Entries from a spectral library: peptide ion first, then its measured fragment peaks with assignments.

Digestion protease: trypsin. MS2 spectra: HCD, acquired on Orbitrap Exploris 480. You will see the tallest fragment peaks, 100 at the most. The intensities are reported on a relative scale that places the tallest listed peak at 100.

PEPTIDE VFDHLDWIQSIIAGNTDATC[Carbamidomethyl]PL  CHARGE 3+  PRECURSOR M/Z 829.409
171.077 3
171.113 3
172.072 3 internal-GN
173.129 8 internal-SI-28
181.061 4
183.113 6 internal-SI-18
183.149 7
185.129 4 internal-IA
185.165 4
186.088 3
187.072 5 internal-DA
187.145 3
197.129 3
198.088 12 internal-QS-18
199.072 4 internal-TD-18
199.181 5 internal-II-28
200.140 3
201.124 8 internal-SI
211.144 4 y2-18
213.087 3
213.123 2
213.160 3
215.139 5
216.098 8 internal-QS
217.082 4 internal-TD
218.151 3
219.150 3 a2
226.119 3
226.908 18
227.176 3 internal-II
228.134 4
229.119 4 internal-LD
229.155 100 y2
242.151 6 internal-IQ
243.109 3 internal-AGN
244.166 5
251.151 3 internal-HL
256.166 2
258.145 2
262.086 3 internal-TC[Carbamidomethyl]
270.109 3 internal-TDA-18
273.120 3 internal-GNT
282.182 3
286.140 3
288.119 3 internal-TDA
300.156 2
311.172 6 internal-IQS-18
329.182 4 internal-IQS
344.158 3 b3-18
371.175 3 y3-18
389.187 10 y3
441.173 3
442.158 3
459.186 4
485.201 2
499.229 4 b4
499.757 3
513.195 2
514.259 3
525.194 2
577.786 3 b9(2+)
584.319 3
596.235 3
612.304 12
612.798 6
614.246 2
621.302 4 b10(2+)
702.254 2
703.242 2
709.320 3
727.341 16 b6
868.418 6
869.408 8
869.987 3
875.465 2
885.425 7 a7
897.444 3 b16-17(2+)
913.421 26 b7
927.446 2
948.559 2
949.565 2
981.507 5
982.506 6
998.513 4 a8
1026.506 25 b8
1047.629 2
1051.548 3
1055.507 2
1060.051 5
1110.097 4
1154.564 8 b9
1176.686 3
1223.585 19 b10-18
1241.596 9 b10
1336.671 11 b11-18
1354.680 6 b11
1428.784 2
1467.769 5 b12
1538.798 2 b13
1539.810 3 b13 isotope
Est. probability: 99%

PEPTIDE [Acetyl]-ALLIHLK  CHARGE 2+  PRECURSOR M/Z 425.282
101.107 2 immonium K
102.055 20
110.071 24 immonium H
112.039 6
114.055 13 b1
120.075 2
120.081 53
125.107 3
129.102 28 y1-18
130.050 15
130.086 14 y1-17
131.082 5
132.102 4
138.066 2
141.102 2
147.113 27 y1
155.118 4
157.134 2
159.077 7
166.061 6
173.128 20
183.113 8
186.124 17
187.107 5
191.118 6
197.129 6
199.181 24
201.123 10
204.134 95
219.113 14
219.149 12
223.155 16
225.123 38
226.911 18
227.139 22 b2
227.176 5
234.124 8
242.186 2 y2-18
243.134 8
247.144 5
251.150 57
251.167 2
254.150 6
260.197 18 y2
261.124 12
269.161 3
272.160 2
279.145 2
285.192 2
288.135 3
294.145 3
302.172 2
303.203 57
304.166 3
306.145 61
312.156 19
312.214 2 y5(2+)
315.167 1
316.131 2
318.181 2
330.166 3
340.223 5 b3
346.224 4
355.199 2
363.167 2
364.234 54
365.182 3
368.758 3 y6(2+)
377.218 7
379.246 4 y3-18
383.192 10
387.201 2
391.233 3
392.230 4
397.256 29 y3
405.214 8
415.234 3
419.231 4
434.240 2
444.224 2
449.325 5
450.271 34
462.235 3
475.303 2
477.319 13
504.294 3
510.340 49 y4
521.258 2
521.309 38
562.406 2
589.383 4
590.330 5
590.398 2
608.341 100
617.377 2
618.326 7
623.424 38 y5
703.416 3
721.423 7
736.508 10 y6
Est. probability: 99%

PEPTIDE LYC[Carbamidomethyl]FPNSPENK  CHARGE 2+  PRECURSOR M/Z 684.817
147.113 31 y1
156.102 6
157.097 9
167.082 7
181.098 6
183.113 33
185.092 9
185.165 48
187.072 6
190.054 6
191.082 12
201.123 100
211.108 12
213.160 12
221.092 18
226.119 6
226.912 17
228.134 6
229.118 20
242.114 8
244.093 7
249.160 57 a2
261.156 17 y2
277.155 21 b2
280.112 23
282.145 7
296.124 18
299.135 9 internal-PNS
322.156 11
324.102 6
346.176 13
348.155 11
350.149 12
365.181 10
368.156 6
418.231 8
437.186 16 b3
470.225 6 y4-17
478.267 10
487.252 31 y4
549.204 8
551.258 6
569.788 9
570.281 16
574.284 11 y5
578.791 5
591.350 9
628.324 5
646.327 6
662.290 7
679.316 8
688.326 6 y6
701.394 14
728.412 7
747.368 8
758.818 12
767.368 6 y7-18
768.354 8 y7-17
775.376 7
778.380 6
785.379 55 y7
792.403 6
800.462 11
827.340 8
828.347 15
839.425 9
843.410 7
844.420 9
846.360 9
871.499 20
891.466 6
913.478 6
930.448 6
931.446 7
932.448 22 y8
940.428 7
941.433 12
942.424 6
944.418 10
952.467 12
953.471 26
958.446 5
959.442 10
1019.499 7
1026.519 10
1028.517 19
1041.607 9
1043.534 6
1044.533 12
1054.519 14
1067.496 10
1068.498 21
1071.527 7
1072.528 19
1092.479 13 y9
1121.534 7
1128.640 7
1138.535 20
1139.538 79
1156.575 10
Est. probability: 99%

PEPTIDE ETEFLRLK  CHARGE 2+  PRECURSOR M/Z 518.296
110.071 13
112.087 4 immonium R-17
115.087 3
120.081 98 immonium F
129.102 34 y1-18
130.050 6
130.086 29 y1-17
136.076 39
140.071 44
147.113 36 y1
156.077 3
157.108 2
158.081 16
167.082 11
168.066 6
169.061 3
169.134 3
173.129 3
174.055 3
185.092 43
187.144 3
195.076 24
201.123 2
203.103 37 a2
213.087 39 b2-18
215.139 2
216.098 4
226.902 3
226.918 7
231.098 21 b2
231.113 6
233.165 4 internal-FL-28
240.134 3
242.185 2 y2-18
246.127 3
249.123 6 internal-EF-28
253.166 8
260.197 16 y2
261.159 2 internal-FL
270.193 6 internal-LR
277.119 5 internal-EF
277.177 3
283.144 11
285.119 3
288.203 6
296.124 6
299.062 2
324.119 13
338.729 13 y5(2+)
342.130 20 b3-18
360.139 4 b3
394.245 23 y6-18(2+)
398.287 4 y3-18
399.271 8 y3-17
400.234 3
401.287 8
403.250 4 y6(2+)
416.298 36 y3
417.261 8 internal-FLR
423.261 3
444.769 2 y7-18(2+)
448.182 5
453.774 11 y7(2+)
456.293 5
461.202 2
489.198 4 b4-18
500.283 4
509.290 26 precursor-18(2+)
511.371 4 y4-18
512.355 8 y4-17
528.293 5
529.382 60 y4
543.278 3
546.304 5 internal-EFLR
548.356 14
611.342 2
658.443 4
659.434 8
660.425 2
664.355 2
676.451 100 y5
677.394 7
708.358 2
725.382 8
740.371 3
758.382 16 b6-18
761.425 2
770.453 4
776.394 6 b6
777.429 2
778.445 4
787.482 20 y6-18
805.493 78 y6
843.472 5
861.487 3 a7
871.474 4 b7-18
888.445 2
889.474 4 b7
906.540 15 y7
1004.591 2
Est. probability: 99%